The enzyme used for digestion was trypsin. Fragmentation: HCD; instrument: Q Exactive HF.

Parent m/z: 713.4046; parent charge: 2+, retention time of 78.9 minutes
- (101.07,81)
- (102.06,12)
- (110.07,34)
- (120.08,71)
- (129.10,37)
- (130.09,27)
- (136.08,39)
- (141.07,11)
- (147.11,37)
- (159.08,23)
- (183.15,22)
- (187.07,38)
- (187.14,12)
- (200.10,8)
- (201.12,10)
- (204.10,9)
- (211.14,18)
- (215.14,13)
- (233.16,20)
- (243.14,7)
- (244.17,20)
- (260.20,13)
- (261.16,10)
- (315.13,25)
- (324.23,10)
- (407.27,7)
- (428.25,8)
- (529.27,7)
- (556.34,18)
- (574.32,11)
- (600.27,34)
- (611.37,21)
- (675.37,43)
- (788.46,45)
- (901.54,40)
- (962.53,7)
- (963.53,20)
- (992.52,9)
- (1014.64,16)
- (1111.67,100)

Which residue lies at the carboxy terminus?
Lysine, symbol K.

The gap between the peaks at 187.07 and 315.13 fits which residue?
Observed 128.06, residue mass 128.06, matched to glutamine (Q).

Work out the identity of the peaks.
Q immonium at 101.07, E immonium at 102.06, y1-H2O at 129.10, y1-NH3 at 130.09, y1 at 147.11, a2 at 159.08, internal PL-CO at 183.15, b2 at 187.07, internal LT-CO at 187.14, internal PL at 211.14, internal LT at 215.14, internal EL at 243.14, y2 at 260.20, b3 at 315.13, internal PLL at 324.23, y10++ at 556.34, y5 at 574.32, y11-H2O++ at 611.37, y6 at 675.37, y7 at 788.46, y8 at 901.54, y9 at 1014.64, y10 at 1111.67

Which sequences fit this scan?
GEQPLLLTNAELK (0.99)